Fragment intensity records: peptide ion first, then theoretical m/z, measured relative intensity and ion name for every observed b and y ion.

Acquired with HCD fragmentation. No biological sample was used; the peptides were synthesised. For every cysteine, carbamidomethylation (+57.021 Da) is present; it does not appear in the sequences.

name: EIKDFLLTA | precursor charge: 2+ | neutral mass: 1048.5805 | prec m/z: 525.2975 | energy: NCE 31
m/z	Relative intensity	Ion
859.492	17	b7
807.461	6	y7
746.408	31	b6
633.324	9	b5
486.256	6	b4
371.229	2	b3
304.187	3	y3
243.134	3	b2
191.103	100	y2
$$$$

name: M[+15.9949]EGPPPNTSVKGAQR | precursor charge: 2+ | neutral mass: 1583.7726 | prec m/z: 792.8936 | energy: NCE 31
m/z	Relative intensity	Ion
1437.745	3	y14
1308.702	13	y13
1251.680	26	y12
1154.628	71	y11
1057.575	45	y10
960.522	6	y9
846.479	12	y8
745.432	13	y7
719.376	6	y14++
658.399	5	y6
654.855	77	y13++
626.344	100	y12++
577.817	44	y11++
559.331	15	y5
529.291	12	y10++
528.212	4	b5
431.236	27	y4
431.159	5	b4
374.215	3	y3
334.107	24	b3
303.178	3	y2
277.085	31	b2
175.119	12	y1
$$$$

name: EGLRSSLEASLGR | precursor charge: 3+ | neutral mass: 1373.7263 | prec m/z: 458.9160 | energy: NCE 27
m/z	Relative intensity	Ion
1030.516	2	b10
943.484	3	b9
872.447	17	b8
745.420	3	y7
743.405	27	b7
632.336	56	y6
630.321	16	b6
623.349	10	y12++
594.838	5	y11++
538.296	3	y10++
503.294	100	y5
472.246	1	b9++
436.727	4	b8++
432.257	79	y4
372.206	2	b7++
345.224	31	y3
252.150	5	y5++
232.140	35	y2
216.632	5	y4++
187.071	1	b2
175.119	6	y1
$$$$